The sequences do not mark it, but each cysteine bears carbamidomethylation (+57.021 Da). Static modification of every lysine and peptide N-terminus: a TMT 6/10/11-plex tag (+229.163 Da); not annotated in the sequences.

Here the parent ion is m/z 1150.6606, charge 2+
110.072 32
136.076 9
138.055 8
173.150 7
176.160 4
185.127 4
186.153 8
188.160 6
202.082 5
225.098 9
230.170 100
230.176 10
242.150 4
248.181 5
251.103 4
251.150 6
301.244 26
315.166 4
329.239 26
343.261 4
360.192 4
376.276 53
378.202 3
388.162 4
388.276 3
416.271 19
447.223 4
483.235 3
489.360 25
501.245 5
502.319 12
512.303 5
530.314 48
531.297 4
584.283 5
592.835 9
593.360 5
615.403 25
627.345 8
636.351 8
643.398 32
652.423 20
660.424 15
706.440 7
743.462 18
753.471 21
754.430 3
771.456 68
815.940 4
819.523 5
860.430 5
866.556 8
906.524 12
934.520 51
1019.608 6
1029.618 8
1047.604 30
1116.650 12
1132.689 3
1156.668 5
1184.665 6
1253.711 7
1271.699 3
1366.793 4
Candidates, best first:
1. VSNLQYLHSYLTYIK, 99%
Matched intensity: 88%
Bonds covered: 14 of 14
From protein: Signal recognition particle subunit SRP68 (SRP68, Q9UHB9)
Measured neutral mass: 2299.307 Da
Annotated peaks:
* 110.07 = imm H
* 136.08 = imm Y
* 202.08 = SN internal
* 225.10 = HS internal
* 230.17 = whole tag
* 242.15 = LQ internal
* 251.10 = SY internal
* 251.15 = LH internal
* 301.24 = a1
* 315.17 = SNL internal
* 329.24 = b1
* 360.19 = YLT-18 internal
* 376.28 = y1
* 378.20 = YLT internal
* 388.16 = HSY internal
* 388.28 = a2
* 416.27 = b2
* 489.36 = y2
* 501.25 = YLHS internal
* 502.32 = a3
* 512.30 = b3-18
* 530.31 = b3
* 592.84 = b8(2+)
* 615.40 = a4
* 627.35 = b9-18(2+)
* 636.35 = b9(2+)
* 643.40 = b4
* 652.42 = y3
* 743.46 = a5
* 753.47 = y4
* 754.43 = b5-17
* 771.46 = b5
* 815.94 = b12-18(2+)
* 866.56 = y5
* 906.52 = a6
* 934.52 = b6
* 1019.61 = a7
* 1029.62 = y6
* 1047.60 = b7
* 1116.65 = y7
* 1156.67 = a8
* 1184.67 = b8
* 1253.71 = y8
* 1271.70 = b9
* 1366.79 = y9

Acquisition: The sample was prepared from Homo sapiens. Conditions of this sample: run type: fraction series; material: cells; fraction: 8. For digestion, trypsin was used. Acquired on Q Exactive HF with HCD.